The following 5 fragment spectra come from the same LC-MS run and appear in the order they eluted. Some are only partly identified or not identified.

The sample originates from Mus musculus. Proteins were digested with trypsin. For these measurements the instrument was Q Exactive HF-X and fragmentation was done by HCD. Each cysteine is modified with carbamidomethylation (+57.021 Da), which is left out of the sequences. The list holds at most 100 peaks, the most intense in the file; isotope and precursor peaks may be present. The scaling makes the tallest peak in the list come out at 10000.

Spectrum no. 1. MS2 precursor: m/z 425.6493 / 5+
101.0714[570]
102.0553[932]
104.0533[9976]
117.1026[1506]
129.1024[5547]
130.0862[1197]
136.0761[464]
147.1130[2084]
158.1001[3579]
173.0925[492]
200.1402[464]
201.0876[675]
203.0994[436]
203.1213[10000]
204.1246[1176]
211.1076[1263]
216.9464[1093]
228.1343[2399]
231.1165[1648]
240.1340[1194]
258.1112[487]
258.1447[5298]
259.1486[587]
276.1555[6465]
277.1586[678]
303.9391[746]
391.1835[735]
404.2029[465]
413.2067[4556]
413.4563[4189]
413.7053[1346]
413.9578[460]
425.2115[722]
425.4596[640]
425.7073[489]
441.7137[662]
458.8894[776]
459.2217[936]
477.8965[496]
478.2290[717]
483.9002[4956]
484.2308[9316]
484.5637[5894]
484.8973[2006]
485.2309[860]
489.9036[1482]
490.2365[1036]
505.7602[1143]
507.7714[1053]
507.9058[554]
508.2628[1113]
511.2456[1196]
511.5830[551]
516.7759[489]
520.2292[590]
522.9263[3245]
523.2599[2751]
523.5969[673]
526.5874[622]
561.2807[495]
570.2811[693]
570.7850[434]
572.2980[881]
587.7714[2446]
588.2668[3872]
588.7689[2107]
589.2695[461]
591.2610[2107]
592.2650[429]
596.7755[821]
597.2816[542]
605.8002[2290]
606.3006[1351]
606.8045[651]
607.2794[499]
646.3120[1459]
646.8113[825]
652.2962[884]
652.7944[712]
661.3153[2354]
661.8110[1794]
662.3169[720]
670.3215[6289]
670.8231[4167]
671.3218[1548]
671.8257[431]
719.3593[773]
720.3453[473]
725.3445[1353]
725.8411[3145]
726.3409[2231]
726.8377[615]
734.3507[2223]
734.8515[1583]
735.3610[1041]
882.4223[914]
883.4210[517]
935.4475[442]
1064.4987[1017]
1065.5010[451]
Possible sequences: no confident match

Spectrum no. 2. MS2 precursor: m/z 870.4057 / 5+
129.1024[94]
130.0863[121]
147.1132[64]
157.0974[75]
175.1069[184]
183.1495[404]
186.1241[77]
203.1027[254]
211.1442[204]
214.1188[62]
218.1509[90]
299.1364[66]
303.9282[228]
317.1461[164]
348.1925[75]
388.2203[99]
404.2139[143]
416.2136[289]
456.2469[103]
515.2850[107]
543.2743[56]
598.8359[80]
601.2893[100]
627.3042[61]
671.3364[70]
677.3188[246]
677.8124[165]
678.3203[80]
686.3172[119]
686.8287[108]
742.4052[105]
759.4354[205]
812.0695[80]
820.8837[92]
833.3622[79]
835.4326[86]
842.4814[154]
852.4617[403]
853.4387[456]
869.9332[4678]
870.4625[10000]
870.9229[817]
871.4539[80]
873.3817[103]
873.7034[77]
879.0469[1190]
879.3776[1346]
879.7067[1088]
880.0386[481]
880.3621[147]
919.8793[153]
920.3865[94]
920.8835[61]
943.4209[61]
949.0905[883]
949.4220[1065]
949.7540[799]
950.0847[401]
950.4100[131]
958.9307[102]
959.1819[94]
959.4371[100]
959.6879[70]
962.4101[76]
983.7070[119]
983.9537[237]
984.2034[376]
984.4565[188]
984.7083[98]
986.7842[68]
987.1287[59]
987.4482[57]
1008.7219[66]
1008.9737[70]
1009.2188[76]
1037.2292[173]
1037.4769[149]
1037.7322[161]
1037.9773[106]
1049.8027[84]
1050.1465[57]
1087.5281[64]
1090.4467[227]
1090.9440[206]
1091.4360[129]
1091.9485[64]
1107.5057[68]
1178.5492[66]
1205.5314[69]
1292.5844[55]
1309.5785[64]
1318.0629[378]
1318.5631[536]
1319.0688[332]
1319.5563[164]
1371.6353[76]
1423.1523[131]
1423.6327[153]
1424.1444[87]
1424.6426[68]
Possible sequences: unidentified

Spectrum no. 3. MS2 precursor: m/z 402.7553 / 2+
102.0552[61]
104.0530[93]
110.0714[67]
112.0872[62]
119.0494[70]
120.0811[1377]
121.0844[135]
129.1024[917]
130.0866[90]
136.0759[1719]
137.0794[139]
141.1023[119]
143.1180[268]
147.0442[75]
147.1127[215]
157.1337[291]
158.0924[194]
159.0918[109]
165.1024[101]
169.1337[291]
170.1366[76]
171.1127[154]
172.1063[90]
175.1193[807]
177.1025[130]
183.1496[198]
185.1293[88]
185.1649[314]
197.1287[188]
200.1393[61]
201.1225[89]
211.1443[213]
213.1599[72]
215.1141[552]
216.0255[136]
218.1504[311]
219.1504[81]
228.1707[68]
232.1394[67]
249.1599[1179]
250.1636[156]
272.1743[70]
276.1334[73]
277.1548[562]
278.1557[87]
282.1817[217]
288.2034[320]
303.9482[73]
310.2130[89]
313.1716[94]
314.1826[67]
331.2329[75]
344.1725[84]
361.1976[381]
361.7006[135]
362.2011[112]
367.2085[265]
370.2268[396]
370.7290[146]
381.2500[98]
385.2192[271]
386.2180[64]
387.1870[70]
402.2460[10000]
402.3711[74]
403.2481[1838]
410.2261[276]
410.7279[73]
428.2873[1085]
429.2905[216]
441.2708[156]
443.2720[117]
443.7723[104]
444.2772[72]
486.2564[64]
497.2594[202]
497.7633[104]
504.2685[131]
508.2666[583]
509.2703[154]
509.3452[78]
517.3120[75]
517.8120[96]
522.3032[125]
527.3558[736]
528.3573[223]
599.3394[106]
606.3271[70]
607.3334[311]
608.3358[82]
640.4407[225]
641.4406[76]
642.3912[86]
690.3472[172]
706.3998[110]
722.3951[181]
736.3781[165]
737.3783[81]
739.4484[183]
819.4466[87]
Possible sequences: no reliable match

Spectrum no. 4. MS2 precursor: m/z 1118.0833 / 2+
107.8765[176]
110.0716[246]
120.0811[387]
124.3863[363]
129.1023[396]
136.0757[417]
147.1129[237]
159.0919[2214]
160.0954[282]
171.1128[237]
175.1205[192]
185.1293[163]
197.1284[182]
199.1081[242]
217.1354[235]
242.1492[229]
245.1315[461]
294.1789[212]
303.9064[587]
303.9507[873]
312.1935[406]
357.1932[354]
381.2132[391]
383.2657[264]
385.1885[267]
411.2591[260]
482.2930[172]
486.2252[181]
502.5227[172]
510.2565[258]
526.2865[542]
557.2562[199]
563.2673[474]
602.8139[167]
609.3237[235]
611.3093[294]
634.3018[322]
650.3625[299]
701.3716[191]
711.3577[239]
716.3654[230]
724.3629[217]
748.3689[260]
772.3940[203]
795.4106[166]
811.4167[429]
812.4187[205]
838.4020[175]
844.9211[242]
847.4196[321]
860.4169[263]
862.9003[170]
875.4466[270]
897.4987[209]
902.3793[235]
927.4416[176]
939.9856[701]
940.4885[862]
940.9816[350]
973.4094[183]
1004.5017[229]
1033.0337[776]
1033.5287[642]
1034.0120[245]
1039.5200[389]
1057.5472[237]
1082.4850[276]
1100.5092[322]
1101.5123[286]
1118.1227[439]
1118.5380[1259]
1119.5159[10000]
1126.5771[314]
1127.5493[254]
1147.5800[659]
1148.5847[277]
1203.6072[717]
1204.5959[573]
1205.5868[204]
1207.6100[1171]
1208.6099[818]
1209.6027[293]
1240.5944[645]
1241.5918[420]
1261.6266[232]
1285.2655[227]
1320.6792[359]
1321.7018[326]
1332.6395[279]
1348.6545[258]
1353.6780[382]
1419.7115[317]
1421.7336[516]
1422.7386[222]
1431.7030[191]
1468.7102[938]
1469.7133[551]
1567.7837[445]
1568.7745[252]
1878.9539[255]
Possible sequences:
1. LMISAGQLTLPMEAGLVEFSK, probability 90%
Modifications: none | Matched intensity: 13% | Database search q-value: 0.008 | Taxon: Mus musculus | Order taken from the database: L1-M2, I3-Q7, P11-L16, F19-S20
Annotation:
120.0811: immonium F
129.1023: y1-H2O
147.1129: y1
217.1354: a2
245.1315: b2
381.2132: y3
510.2565: y4
609.3237: y5
701.3716: b7
1207.6100: y11
1208.6099: y11 isotope
1209.6027: y11 2nd isotope
1320.6792: y12
1421.7336: y13
1422.7386: y13 isotope

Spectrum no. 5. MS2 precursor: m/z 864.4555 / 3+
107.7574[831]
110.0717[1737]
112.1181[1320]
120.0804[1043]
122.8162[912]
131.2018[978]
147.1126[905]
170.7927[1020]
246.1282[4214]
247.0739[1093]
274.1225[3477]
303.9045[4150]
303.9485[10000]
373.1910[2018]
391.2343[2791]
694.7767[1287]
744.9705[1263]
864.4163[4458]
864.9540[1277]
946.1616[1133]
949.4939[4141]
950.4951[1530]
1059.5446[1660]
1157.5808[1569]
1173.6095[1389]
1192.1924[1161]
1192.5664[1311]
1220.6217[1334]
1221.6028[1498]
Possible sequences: no peptide assigned